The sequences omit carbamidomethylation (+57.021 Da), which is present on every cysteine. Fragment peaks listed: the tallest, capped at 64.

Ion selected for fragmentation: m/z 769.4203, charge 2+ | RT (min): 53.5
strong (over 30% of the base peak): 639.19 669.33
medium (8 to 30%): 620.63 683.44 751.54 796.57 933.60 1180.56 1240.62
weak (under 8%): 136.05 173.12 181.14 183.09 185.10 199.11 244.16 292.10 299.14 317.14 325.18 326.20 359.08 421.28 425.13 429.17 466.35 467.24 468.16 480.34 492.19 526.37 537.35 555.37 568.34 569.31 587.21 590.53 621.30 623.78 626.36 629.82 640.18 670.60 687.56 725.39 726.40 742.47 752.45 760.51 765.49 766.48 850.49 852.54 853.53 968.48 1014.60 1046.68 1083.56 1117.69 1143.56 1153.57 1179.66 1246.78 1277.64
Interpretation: YQEALHLGSQLLR[Label:13C(6)15N(4)], probability 99%
Elemental formula: C62[13C]6H110N16[15N]4O20
Calculated monoisotopic mass: 1536.8288 Da
Precursor error: -1.8 ppm
Species: Homo sapiens
Order not fixed by the main ion series: Y1-Q2, S9-L11
Interpreted peaks: y1 = 185.10, b2 = 292.10, b3 = 421.28, b4 = 492.19, y5 = 626.36, y6 = 683.44, b6-NH3 = 725.39, b6 = 742.47, p-H2O++ = 760.51, y7 = 796.57, y8 = 933.60, y9 = 1046.68, y10 = 1117.69, b11 = 1240.62, y11 = 1246.78

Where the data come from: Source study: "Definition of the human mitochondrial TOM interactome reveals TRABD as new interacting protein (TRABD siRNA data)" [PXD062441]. Sample from Homo sapiens. Sample details: strain: HEK293 Flp-In T-REx; material: whole cell lysate; medium: SILAC DMEM high glucose with 10% dialyzed FBS; time: 72 h after siRNA transfection; silac mix: TRABD siRNA versus non-targeting siRNA. The proteins underwent trypsin digestion. Recorded with HCD fragmentation (instrument: Orbitrap Ascend). Fragment m/z values are accurate only to about 0.5.